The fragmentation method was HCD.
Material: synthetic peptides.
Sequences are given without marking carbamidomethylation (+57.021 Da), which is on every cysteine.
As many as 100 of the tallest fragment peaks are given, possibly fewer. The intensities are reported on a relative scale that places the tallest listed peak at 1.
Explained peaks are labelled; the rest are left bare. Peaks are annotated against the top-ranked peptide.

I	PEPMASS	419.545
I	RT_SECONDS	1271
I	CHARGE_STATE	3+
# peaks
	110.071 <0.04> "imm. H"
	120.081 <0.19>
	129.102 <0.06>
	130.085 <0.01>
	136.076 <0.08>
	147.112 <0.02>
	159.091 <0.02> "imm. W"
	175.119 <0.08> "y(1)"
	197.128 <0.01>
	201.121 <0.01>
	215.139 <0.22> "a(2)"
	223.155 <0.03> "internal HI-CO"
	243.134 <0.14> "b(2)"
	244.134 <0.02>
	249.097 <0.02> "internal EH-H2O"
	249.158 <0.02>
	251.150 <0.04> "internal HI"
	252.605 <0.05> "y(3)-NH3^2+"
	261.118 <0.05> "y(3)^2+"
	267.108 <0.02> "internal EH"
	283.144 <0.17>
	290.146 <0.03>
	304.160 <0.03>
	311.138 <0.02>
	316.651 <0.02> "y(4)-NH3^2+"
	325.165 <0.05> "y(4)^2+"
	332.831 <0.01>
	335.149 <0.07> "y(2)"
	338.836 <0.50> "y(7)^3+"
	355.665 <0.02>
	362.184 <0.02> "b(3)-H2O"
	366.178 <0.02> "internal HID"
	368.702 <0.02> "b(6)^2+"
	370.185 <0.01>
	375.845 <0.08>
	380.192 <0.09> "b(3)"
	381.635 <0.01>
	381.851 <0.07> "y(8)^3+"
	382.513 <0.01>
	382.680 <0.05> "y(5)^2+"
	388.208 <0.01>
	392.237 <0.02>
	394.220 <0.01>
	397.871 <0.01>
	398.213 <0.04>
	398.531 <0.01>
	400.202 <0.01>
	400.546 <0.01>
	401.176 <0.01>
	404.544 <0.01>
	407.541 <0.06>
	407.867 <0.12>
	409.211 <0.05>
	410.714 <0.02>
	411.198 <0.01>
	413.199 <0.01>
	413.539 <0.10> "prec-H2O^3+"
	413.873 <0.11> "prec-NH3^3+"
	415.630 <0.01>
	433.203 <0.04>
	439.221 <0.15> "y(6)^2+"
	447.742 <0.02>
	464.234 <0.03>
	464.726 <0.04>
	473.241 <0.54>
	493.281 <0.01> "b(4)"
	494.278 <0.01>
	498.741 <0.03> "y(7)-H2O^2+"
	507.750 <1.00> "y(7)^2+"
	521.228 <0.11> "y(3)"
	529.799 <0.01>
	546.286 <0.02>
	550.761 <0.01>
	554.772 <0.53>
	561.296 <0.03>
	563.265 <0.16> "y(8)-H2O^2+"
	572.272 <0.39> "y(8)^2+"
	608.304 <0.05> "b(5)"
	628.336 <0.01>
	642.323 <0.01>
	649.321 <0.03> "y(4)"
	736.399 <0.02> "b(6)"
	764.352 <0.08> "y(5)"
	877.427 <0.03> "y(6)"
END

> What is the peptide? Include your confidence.
1. LEHIDKWCR | confident, 99%